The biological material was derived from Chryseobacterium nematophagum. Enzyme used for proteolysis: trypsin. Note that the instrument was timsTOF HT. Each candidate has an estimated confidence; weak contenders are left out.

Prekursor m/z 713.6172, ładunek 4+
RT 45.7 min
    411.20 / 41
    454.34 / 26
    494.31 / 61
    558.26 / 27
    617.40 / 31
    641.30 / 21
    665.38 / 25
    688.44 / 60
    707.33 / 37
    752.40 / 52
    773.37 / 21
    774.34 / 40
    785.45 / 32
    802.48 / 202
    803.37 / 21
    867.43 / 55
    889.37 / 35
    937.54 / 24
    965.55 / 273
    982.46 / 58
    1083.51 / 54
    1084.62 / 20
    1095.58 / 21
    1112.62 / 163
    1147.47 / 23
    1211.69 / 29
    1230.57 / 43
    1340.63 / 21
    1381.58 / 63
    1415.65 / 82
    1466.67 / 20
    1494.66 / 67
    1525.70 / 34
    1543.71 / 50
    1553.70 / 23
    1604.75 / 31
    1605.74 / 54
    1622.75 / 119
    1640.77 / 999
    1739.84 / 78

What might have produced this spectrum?
KLVIYANYFVPQGQFTDDSGNPHIK
Confidence in the match: firm

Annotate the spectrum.
454.34 = b4, 494.31 = y4, 617.40 = b5, 665.38 = y6, 688.44 = b6, 752.40 = y7, 785.45 = b7-NH3, 802.48 = b7, 867.43 = y8, 965.55 = b8, 982.46 = y9, 1083.51 = y10, 1084.62 = a9, 1095.58 = b9-NH3, 1112.62 = b9, 1211.69 = b10, 1230.57 = y11, 1340.63 = y12-H2O, 1415.65 = y13, 1525.70 = y14-H2O, 1543.71 = y14, 1622.75 = y15-H2O, 1640.77 = y15, 1739.84 = y16

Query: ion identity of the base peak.
Identity of m/z 1640.77: y15 - the last 15 residues (PQGQFTDDSGNPHIK), charge 1+.

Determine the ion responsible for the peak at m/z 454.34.
Ion: b4. m/z: 454.34. Corresponds to the first 4 residues (KLVI), charge 1+.

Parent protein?
DUF4843 domain-containing protein (D1632_03605, A0A3M7LHJ0), residues 244 to 268.

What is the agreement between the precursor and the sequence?
Against the calculated m/z of 713.6158, the error is +2.0 ppm.